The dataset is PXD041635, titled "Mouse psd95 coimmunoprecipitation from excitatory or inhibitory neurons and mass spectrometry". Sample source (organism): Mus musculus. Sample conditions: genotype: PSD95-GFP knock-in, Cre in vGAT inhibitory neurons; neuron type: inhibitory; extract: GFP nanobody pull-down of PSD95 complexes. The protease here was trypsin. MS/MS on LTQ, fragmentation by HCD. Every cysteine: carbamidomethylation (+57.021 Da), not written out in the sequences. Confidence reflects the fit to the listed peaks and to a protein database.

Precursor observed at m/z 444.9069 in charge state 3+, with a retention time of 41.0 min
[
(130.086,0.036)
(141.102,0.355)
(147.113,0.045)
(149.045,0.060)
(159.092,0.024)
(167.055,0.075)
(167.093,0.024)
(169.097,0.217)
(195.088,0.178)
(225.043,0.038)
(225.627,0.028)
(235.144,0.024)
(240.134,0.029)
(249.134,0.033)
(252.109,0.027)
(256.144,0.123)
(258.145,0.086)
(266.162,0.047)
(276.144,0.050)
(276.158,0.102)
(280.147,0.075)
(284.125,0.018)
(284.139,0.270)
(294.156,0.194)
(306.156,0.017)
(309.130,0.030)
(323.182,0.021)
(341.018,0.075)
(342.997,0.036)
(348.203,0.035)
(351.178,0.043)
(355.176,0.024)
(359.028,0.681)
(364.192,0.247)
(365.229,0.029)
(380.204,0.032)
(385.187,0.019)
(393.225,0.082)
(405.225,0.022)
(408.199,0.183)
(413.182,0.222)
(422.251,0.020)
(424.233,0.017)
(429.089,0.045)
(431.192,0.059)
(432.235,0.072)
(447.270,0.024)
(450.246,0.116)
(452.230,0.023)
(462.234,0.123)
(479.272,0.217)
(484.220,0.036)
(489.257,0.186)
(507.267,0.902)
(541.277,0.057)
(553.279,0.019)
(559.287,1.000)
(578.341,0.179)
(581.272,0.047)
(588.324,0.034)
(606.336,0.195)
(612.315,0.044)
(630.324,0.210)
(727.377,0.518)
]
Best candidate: HGVVGGVPAPWEK, 0.99
PTMs: none
Elemental formula: C62H93N17O16
Calculated monoisotopic mass: 1331.6986 Da
Precursor mass error: +0.2 ppm
Matched intensity: 79%
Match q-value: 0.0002
Protein match: Glutamate receptor ionotropic, NMDA 2B (Grin2b, Q01097)
Protein positions: 1187-1199
Annotation: 147.113 y(1) +K | 276.158 y(2) +E | 462.234 y(3) +W | 559.287 y(4) +P | 280.147 y(4)(2+) | 630.324 y(5) +A | 727.377 y(6) +P | 364.192 y(6)(2+) | 195.088 b(2) +HG | 294.156 b(3) +V | 393.225 b(4) +V | 450.246 b(5) +G | 225.627 b(5)(2+) | 507.267 b(6) +G | 606.336 b(7) +V | 130.086 y(1)-NH3 | 258.145 y(2)-H2O | 541.277 y(4)-H2O | 612.315 y(5)-H2O | 276.144 b(3)-H2O | 432.235 b(5)-H2O | 489.257 b(6)-H2O | 588.324 b(7)-H2O | 167.093 a(2) | 266.162 a(3) | 365.229 a(4) | 422.251 a(5) | 479.272 a(6) | 578.341 a(7) | 141.102 int(PA-CO) | 169.097 int(PA) | 256.144 int(PW-CO) | 284.139 int(PW) | 355.176 int(APW) | 413.182 int(PWE) | 452.230 int(PAPW) | 484.220 int(APWE) | 581.272 int(PAPWE) | 159.092 imm(W)